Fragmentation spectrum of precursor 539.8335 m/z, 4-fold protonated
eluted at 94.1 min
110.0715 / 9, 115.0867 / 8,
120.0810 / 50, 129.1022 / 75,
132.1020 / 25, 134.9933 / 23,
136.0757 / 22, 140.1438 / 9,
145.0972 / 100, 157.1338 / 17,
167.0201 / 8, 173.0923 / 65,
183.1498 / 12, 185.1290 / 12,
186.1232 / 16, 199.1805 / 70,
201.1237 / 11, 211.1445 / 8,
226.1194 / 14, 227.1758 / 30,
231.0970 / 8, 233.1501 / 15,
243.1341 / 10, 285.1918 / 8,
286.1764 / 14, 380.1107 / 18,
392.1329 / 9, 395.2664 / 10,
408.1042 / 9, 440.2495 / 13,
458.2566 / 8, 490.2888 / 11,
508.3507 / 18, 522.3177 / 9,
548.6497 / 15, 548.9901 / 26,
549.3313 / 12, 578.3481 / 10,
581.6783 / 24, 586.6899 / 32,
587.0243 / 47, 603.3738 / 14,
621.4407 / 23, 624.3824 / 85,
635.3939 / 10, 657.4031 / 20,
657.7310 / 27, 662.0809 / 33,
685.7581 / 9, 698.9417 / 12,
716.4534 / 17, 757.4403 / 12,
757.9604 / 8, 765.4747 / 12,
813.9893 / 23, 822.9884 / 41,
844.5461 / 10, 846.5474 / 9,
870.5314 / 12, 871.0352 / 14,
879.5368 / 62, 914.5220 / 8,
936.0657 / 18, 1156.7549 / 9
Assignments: 132.10 = y1 | 490.29 = y4 | 603.37 = y5 | 716.45 = y6 | 844.55 = y7 | 1156.75 = y10 | 765.47 = y13^2 | 822.99 = y14^2 | 548.99 = y14^3 | 879.54 = y15^2 | 586.69 = y15^3 | 936.07 = y16^2 | 624.38 = y16^3 | 662.08 = y17^3 | 685.76 = y18^3 | 173.09 = b2 | 286.18 = b3 | 243.13 = y2-H2O | 813.99 = y14-H2O^2 | 870.53 = y15-H2O^2 | 145.10 = a2 | 157.13 = internal AL-CO | 185.13 = internal AL | 199.18 = internal LL-CO | 227.18 = internal LL | 231.10 = internal TE | 587.02 = y15^3 M+1 | 871.04 = y15-H2O^2 M+1
Likeliest peptide: TALLLDNMKKALKLLKTEL, probability 0.99
Modified residues: none; Chemical formula: C98H178N24O27S; Precursor error: +1.6 ppm; Backbone bonds with an ion: 12 of 18; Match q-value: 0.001; Protein's organism: Homo sapiens; Order not fixed by the main ion series: N7-K9, K10-L12, K16-E18

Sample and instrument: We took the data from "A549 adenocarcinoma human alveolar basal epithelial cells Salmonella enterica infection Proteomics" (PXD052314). Species in the dataset: Escherichia coli and Homo sapiens. The sample: strain: A549; material: cells. Digestion enzyme: none used. Run on Orbitrap Exploris 480, fragmented with HCD.